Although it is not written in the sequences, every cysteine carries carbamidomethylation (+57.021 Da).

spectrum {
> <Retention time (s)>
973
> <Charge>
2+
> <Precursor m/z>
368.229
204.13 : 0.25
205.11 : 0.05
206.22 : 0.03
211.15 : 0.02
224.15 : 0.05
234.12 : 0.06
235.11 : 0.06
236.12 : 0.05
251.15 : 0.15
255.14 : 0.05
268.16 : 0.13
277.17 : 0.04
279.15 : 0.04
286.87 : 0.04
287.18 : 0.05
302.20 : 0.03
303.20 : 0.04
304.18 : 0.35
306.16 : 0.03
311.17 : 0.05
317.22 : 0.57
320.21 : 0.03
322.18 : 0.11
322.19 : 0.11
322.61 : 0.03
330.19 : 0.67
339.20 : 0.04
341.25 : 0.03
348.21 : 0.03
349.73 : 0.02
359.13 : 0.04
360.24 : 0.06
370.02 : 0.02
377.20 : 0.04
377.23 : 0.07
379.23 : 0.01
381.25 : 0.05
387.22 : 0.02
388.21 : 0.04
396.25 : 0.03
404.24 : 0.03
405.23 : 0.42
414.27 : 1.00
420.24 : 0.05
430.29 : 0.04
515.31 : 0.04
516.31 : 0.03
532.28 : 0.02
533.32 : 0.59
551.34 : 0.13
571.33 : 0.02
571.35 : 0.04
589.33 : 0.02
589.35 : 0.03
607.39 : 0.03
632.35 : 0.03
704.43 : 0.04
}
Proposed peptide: AIHPLGK
P(correct): 95%
Modified residues: none | Share of listed intensity explained: 47% | Backbone bonds with an ion: 5 of 6 | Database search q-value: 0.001 | Protein's organism: Caulobacter vibrioides | Precursor neutral mass: 734.443 Da
Identified fragments:
y2 +GK 204.13
y3 +L 317.22
y4 +P 414.27
y5 +H 551.34
b3 +AIH 322.19
b6 +PLG 589.35
b3-H2O 304.18
b6-H2O 571.33
internal-IHP 348.21
internal-HPLG 405.23

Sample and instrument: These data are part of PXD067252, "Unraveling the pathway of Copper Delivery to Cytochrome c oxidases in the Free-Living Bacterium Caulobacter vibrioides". The sample comes from Caulobacter vibrioides NA1000. Washed cell pellets lysed by pressure disruption with 0.01% SDS; FASP with DTT/iodoacetamide and overnight trypsin digestion; nanoElute C18 25 cm nano-LC coupled to timsTOF Pro, DDA-PASEF, Mascot search. Sample conditions: strain: NA1000; material: whole cells. The proteins underwent trypsin digestion. MS used: timsTOF Pro.